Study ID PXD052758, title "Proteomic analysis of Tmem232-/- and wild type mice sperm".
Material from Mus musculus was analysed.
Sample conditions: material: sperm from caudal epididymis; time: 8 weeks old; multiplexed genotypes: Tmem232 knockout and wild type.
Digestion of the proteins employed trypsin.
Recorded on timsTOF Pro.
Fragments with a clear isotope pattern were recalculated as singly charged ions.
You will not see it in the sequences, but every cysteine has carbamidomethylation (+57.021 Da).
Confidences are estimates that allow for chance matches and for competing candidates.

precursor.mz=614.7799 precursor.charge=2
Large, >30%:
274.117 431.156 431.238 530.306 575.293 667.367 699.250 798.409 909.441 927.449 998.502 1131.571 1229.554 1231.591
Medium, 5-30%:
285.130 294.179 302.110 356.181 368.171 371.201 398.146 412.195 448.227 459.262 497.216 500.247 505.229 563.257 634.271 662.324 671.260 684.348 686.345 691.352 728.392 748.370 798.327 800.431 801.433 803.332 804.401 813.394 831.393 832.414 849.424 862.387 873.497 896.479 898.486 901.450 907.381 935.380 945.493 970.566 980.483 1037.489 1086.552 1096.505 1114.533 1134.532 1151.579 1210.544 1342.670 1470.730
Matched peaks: 294.179 y2, 431.238 y3, 530.306 y4, 667.367 y5, 798.409 y6, 927.449 y7, 302.110 b2, 431.156 b3, 699.250 b5, 798.327 b6, 935.380 b7, 909.441 y7-H2O, 1096.505 y8-NH3, 274.117 a2, 671.260 a5, 907.381 a7, 398.146 EMH internal, 497.216 EMHV internal, 505.229 MHVH internal
Peptide matches: {"DWEMHVHFK": 0.99}
Formula: C57H77N15O14S
Monoisotopic mass: 1227.5495 Da
Error: -3.5 ppm
Explained intensity: 44%
Protein: Vesicular integral-membrane protein VIP36 (Lman2, Q9DBH5)
Position in protein: 113-121
Protein's organism: Mus musculus
Measured neutral mass: 1227.545 Da